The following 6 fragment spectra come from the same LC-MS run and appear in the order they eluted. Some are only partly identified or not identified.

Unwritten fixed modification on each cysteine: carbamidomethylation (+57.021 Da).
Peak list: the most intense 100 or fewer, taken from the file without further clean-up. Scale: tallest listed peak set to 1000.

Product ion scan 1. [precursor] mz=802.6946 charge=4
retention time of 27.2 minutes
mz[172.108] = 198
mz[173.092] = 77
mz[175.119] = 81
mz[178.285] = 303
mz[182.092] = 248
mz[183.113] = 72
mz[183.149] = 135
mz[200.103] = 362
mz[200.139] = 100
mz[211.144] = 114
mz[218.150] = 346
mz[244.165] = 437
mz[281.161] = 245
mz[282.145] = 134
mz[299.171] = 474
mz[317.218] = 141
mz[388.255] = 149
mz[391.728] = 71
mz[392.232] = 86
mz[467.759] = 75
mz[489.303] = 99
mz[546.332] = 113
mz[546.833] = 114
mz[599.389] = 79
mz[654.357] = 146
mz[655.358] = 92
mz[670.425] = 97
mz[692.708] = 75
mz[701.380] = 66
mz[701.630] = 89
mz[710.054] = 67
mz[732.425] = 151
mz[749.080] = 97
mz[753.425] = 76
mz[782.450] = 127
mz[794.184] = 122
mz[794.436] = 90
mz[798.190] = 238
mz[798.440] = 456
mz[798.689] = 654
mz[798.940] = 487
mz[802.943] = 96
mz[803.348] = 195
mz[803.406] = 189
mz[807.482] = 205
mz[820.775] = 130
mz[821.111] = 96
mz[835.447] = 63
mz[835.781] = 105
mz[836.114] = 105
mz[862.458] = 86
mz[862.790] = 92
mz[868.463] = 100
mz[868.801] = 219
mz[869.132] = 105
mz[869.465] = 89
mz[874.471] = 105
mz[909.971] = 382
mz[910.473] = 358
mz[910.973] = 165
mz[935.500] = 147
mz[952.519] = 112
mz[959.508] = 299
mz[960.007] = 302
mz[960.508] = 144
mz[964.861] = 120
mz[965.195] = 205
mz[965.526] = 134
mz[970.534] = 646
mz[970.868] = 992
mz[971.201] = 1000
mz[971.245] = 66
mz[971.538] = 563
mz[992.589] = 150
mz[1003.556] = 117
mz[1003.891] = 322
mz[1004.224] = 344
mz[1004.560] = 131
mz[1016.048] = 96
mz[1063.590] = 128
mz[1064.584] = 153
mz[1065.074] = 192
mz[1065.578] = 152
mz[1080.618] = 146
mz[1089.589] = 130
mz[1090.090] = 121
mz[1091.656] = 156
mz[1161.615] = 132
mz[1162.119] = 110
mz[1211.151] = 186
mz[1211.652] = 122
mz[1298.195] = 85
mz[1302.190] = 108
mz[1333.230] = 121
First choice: QAVPTLRADKPLVGTGMERAVAVDSGVTAVAK (confidence 90%)
Calculated mass: 3206.7445 Da
Measured neutral mass: 3206.749 Da
Fragment annotation:
971.201,y29+++ M+2
970.868,y29+++ M+1
798.689,precursor-NH3++++ M+1
970.534,y29+++
971.538,y29+++ M+3
798.940,precursor-NH3++++ M+2
299.171,b3
798.440,precursor-NH3++++
909.971,y19++
200.103,b2
910.473,y19++ M+1
218.150,y2
1004.224,y30+++ M+2
1003.891,y30+++ M+1
960.007,y20++ M+1
959.508,y20++
182.092,b2-H2O
281.161,b3-H2O
798.190,precursor-H2O++++
172.108,a2
910.973,y19++ M+2
1064.584,y22++
732.425,y8
388.255,y4
935.500,b9-NH3
1080.618,b10
654.357,int(PTLRAD)
960.508,y20++ M+2
317.218,y3
183.149,int(PL-CO)
282.145,b3-NH3
1004.560,y30+++ M+3
1063.590,b10-NH3
1003.556,y30+++
211.144,int(PL)
952.519,b9
1302.190,b26-NH3++
200.139,y2-H2O
489.303,y5
1016.048,y21++
655.358,int(PTLRAD) M+1
173.092,int(TA)
467.759,b9-H2O++
710.054,y22+++

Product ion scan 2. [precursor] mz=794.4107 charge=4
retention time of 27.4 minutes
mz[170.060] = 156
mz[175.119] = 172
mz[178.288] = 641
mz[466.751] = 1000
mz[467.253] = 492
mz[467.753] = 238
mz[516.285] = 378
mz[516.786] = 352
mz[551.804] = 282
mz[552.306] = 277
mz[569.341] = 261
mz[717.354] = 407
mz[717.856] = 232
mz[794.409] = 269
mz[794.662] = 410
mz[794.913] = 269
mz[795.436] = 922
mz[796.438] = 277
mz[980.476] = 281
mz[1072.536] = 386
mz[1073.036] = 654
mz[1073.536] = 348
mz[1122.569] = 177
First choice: LRDALPEHVAISNPLDLRDDASSEHYIK (confidence 60%) or something else (confidence 40%)
Measured neutral mass: 3173.614 Da
Fragment annotation:
466.751,b8++
1073.036,y19++ M+1
467.253,b8++ M+1
794.662,precursor++++ M+1
717.354,y12++
1072.536,y19++
516.285,b9++
516.786,b9++ M+1
1073.536,y19++ M+2
551.804,b10++
980.476,y17++
552.306,b10++ M+1
794.409,precursor++++
794.913,precursor++++ M+2
569.341,b5
467.753,b8++ M+2
717.856,y12++ M+1

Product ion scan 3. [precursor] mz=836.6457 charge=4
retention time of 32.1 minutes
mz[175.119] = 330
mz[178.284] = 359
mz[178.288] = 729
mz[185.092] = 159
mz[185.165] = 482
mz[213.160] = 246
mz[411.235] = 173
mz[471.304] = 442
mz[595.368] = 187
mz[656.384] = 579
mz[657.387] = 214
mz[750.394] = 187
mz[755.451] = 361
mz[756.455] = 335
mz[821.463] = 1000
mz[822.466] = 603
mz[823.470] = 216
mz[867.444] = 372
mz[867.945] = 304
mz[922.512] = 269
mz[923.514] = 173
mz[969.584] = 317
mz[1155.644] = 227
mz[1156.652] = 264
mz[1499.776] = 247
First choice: SDTNYAVIYDLHSHTTASDGCLTPEALVHR (confidence 60%) or something else (confidence 40%)
Measured neutral mass: 3342.554 Da
Fragment annotation:
821.463,y7
822.466,y7 M+1
175.119,y1
922.512,y8
823.470,y7 M+2
595.368,y5
411.235,y7++
923.514,y8 M+1

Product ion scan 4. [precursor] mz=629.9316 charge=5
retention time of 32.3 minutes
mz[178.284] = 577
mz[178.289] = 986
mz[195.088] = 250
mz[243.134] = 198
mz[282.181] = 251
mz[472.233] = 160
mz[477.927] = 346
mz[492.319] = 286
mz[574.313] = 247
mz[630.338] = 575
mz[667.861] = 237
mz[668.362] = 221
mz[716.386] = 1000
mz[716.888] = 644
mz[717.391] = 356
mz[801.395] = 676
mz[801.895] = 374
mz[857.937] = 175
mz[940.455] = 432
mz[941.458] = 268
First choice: KKEGM[+15.9949]ELTQGPVTGELPPALLPIEEHGMK (confidence 60%) or something else (confidence 40%)
Measured neutral mass: 3144.622 Da
Fragment annotation:
716.386,y13++
801.395,b15++
716.888,y13++ M+1
940.455,y8
801.895,b15++ M+1
717.391,y13++ M+2
477.927,y13+++
492.319,int(PPALL)
941.458,y8 M+1
282.181,int(PAL)
195.088,int(HG)
667.861,y12++
668.362,y12++ M+1
243.134,int(EL)
857.937,b16++
472.233,y4

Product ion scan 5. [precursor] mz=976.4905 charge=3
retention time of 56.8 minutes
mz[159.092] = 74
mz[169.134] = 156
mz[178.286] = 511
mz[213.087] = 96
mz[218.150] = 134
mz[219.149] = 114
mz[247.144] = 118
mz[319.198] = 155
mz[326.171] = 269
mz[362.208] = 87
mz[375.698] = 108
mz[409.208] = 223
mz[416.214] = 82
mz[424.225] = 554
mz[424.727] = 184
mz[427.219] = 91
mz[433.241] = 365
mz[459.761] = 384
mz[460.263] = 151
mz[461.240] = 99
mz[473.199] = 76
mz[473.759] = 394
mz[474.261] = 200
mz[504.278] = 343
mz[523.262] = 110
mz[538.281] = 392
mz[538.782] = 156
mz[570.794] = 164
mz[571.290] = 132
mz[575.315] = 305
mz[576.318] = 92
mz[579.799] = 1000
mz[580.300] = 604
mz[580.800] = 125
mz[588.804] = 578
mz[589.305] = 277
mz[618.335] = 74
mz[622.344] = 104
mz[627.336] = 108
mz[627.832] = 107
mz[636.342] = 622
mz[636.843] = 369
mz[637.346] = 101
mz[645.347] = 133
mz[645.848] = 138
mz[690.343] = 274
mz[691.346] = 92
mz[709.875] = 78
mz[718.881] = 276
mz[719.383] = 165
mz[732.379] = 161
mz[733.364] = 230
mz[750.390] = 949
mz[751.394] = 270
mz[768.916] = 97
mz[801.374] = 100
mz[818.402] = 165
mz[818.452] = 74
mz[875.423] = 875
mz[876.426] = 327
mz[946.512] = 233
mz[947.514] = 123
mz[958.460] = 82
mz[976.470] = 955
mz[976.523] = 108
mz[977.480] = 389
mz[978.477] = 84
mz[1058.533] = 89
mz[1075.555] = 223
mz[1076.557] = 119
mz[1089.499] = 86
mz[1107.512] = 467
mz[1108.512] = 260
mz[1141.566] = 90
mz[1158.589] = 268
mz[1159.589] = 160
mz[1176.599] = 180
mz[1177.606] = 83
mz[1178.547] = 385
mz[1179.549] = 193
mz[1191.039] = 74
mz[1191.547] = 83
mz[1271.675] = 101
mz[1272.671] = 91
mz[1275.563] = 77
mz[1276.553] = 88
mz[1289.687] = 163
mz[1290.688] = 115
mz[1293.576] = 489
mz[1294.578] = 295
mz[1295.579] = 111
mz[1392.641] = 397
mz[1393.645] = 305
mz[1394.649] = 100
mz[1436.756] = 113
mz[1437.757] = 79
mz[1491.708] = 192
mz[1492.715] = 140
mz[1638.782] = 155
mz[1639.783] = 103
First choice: QVHASINPVETLFVVDAMTGQDAANTAK (confidence 95%)
Calculated mass: 2926.4495 Da
Measured neutral mass: 2926.450 Da
Fragment annotation:
579.799,b11-H2O++
750.390,b7
875.423,y9
636.342,b6
580.300,b11-H2O++ M+1
588.804,b11++
424.225,b8++
1293.576,y13
1107.512,y11
1392.641,y14
473.759,b9++
538.281,b10++
1178.547,y12
433.241,y4
504.278,y5
876.426,y9 M+1
575.315,y6
1393.645,y14 M+1
1294.578,y13 M+1
589.305,b11++ M+1
718.881,b13++
690.343,y7
751.394,b7 M+1
326.171,int(PVE)
1158.589,b11-H2O
1108.512,y11 M+1
946.512,b9
733.364,b7-NH3
1075.555,b10
474.261,b9++ M+1
1179.549,y12 M+1
1491.708,y15
424.727,b8++ M+1
1176.599,b11
719.383,b13++ M+1
818.402,y8
1289.687,b12
732.379,b7-H2O
1159.589,b11-H2O M+1
538.782,b10++ M+1
319.198,y3
1638.782,y16
1492.715,y15 M+1
645.848,b12++ M+1
218.150,y2
645.347,b12++
580.800,b11-H2O++ M+2
947.514,b9 M+1
1076.557,b10 M+1
247.144,int(FV)
1290.688,b12 M+1
219.149,int(FV-CO)
1436.756,b13
1295.579,y13 M+2
523.262,b5
375.698,b7++
1639.783,y16 M+1
637.346,b6 M+1
1271.675,b12-H2O
801.374,y8-NH3
1394.649,y14 M+2
461.240,int(FVVD)
691.346,y7 M+1
576.318,y6 M+1
1272.671,b12-H2O M+1
427.219,int(PVET)
1058.533,b10-NH3
1276.553,y13-NH3
362.208,int(TLF)
1089.499,y11-H2O
1177.606,b11 M+1
958.460,y10-H2O
416.214,y4-NH3
1437.757,b13 M+1
709.875,b13-H2O++
1275.563,y13-H2O
618.335,b6-H2O

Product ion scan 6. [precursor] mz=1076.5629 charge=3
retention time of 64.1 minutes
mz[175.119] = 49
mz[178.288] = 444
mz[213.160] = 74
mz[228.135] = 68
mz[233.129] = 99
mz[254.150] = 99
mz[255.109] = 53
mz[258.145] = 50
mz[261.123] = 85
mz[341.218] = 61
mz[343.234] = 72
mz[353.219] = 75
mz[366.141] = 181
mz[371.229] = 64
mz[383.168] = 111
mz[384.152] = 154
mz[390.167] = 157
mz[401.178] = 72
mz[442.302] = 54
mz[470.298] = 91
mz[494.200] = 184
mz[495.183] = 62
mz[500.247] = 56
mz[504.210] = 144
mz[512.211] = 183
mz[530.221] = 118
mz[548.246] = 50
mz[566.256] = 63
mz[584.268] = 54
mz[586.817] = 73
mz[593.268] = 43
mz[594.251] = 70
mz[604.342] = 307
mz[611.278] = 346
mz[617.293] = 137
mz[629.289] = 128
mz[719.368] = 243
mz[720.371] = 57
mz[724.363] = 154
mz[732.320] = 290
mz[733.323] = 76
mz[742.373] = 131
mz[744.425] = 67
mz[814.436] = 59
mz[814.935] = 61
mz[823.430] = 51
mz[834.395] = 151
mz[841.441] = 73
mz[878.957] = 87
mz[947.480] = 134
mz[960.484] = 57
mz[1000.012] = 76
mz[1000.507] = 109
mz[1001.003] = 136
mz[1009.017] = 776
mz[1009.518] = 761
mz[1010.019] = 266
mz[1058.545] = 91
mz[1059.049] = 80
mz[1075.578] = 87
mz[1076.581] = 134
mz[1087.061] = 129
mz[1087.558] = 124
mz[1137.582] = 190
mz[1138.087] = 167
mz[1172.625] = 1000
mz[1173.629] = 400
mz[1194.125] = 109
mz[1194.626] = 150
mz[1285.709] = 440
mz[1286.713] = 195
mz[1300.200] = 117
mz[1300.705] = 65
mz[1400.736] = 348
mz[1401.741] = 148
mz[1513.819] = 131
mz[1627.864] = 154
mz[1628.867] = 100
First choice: EGGGTQVLVLTGVPYENLDLPKLDDLSTGAR (confidence 99%)
Calculated mass: 3226.6721 Da
Measured neutral mass: 3226.667 Da
Fragment annotation:
1172.625,y11
1009.017,y18++
1009.518,y18++ M+1
1285.709,y12
1173.629,y11 M+1
1400.736,y13
611.278,b7-H2O
604.342,y6
732.320,int(PYENLD)
1010.019,y18++ M+2
719.368,y7
1286.713,y12 M+1
1137.582,y21++
512.211,b6-H2O
1138.087,y21++ M+1
390.167,int(PYE)
384.152,b5-H2O
1627.864,y15
724.363,b8-H2O
834.395,y8
1194.626,y22++ M+1
1401.741,y13 M+1
504.210,int(PYEN)
617.293,int(PYENL)
1001.003,y18-NH3++ M+1
947.480,y9
742.373,b8
1513.819,y14
1087.061,y20++
629.289,b7
1087.558,y20++ M+1
530.221,b6
1300.200,y24++
1000.507,y18-NH3++
1194.125,y22++
1628.867,y15 M+1
254.150,int(GVP)
233.129,int(PY-CO)
1058.545,y19++
878.957,y16++
261.123,int(PY)
1059.049,y19++ M+1
733.323,int(PYENLD) M+1
1000.012,y18-H2O++
213.160,int(VL)
841.441,b9
586.817,y11++
228.135,int(QV)
1300.705,y24++ M+1
371.229,int(VLTG)
814.935,y15++ M+1
341.218,int(QVL)
814.436,y15++
720.371,y7 M+1
960.484,y17++
823.430,b9-H2O
258.145,int(TGV)
175.119,y1

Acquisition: Organism(s): Escherichia coli. Experimental condition: run type: fraction series; strain: K12; material: affinity pull-down eluate from cell lysate; genotype: SPA-tagged nusG; treatment: anti-FLAG pull-down, bait NusG; extract: sulfo-SDA crosslinked tryptic peptides, peptide size exclusion fraction; fraction: SEC fraction 06. Cleaved with trypsin. Which instrument? Orbitrap Fusion Lumos.